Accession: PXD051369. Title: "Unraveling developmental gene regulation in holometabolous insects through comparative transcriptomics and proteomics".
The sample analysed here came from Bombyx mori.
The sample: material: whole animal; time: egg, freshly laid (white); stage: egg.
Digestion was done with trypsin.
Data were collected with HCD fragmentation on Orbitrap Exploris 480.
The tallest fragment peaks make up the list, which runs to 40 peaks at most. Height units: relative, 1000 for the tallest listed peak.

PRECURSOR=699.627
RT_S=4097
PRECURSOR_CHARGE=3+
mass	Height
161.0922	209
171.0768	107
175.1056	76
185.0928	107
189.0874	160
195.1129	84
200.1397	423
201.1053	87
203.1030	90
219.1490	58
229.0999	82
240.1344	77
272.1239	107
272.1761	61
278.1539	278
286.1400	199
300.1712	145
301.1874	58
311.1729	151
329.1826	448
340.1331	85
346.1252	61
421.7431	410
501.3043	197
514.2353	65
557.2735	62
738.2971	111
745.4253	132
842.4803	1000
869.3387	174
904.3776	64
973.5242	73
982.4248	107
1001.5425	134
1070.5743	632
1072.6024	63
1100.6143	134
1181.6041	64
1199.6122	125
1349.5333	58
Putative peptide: STTTEDIDDHLMSEEDMK (90%)
Modified residues: none; Elemental formula: C83H133N21O38S2; Intensity explained: 21%; Backbone bonds with an ion: 7 of 17; Precursor neutral mass: 2095.859 Da; Order not fixed by the main ion series: S1-T2, T4-I7, D8-H10, S13-D16, M17-K18
Fragment annotation: a2 = 161.09 | b2-H2O = 171.08 | b2 = 189.09 | b3-H2O = 272.12 | y2 = 278.15 | int TED = 346.13 | y6 = 738.30 | y7 = 869.34 | y15++ = 904.38 | y8 = 982.42 | y11 = 1349.53
Probable second peptide in the scan: AKEPMPPFPASVK [z=2] - b2 = 200.14 | b3 = 329.18 | y5 = 501.30 | b5 = 557.27 | y7 = 745.43 | y8 = 842.48 | y9 = 973.52 | y10 = 1070.57 | y11 = 1199.61